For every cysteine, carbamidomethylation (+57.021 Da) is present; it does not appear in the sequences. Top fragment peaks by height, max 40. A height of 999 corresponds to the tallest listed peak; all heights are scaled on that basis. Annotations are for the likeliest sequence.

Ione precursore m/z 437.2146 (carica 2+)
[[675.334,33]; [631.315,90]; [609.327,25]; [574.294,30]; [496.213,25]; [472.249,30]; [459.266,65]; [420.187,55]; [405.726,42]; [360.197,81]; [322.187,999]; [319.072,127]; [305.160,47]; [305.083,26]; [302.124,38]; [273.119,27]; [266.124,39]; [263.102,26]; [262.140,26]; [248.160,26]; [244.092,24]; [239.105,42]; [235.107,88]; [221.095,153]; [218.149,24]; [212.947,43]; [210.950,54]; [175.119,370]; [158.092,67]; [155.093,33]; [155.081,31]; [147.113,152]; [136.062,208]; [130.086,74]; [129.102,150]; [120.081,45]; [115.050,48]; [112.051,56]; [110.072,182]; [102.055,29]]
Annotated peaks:
175.119 → y1
360.197 → y3
459.266 → y4
574.294 → y5
631.315 → y6
115.050 → b2
158.092 → y1-NH3
496.213 → b6-H2O
Suggested sequence: GGQGDVGQR - good
Modified residues: none; Chemical formula: C33H56N14O14; Calculated monoisotopic mass: 872.4100 Da; Explained intensity: 21%; Backbone bonds with an ion: 6 of 8; Measured neutral mass: 872.415 Da

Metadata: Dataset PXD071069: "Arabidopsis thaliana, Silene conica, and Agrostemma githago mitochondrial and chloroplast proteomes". Sample conditions: organism: Arabidopsis thaliana; strain: Col-0; material: purified chloroplasts from rosette leaves; time: about 9 weeks after sowing; medium: potting mix, short day (10 h light); extract: PreOmics iST lysis, S-trap tryptic digest. For digestion, trypsin was used. Run on Q Exactive HF, fragmented with HCD.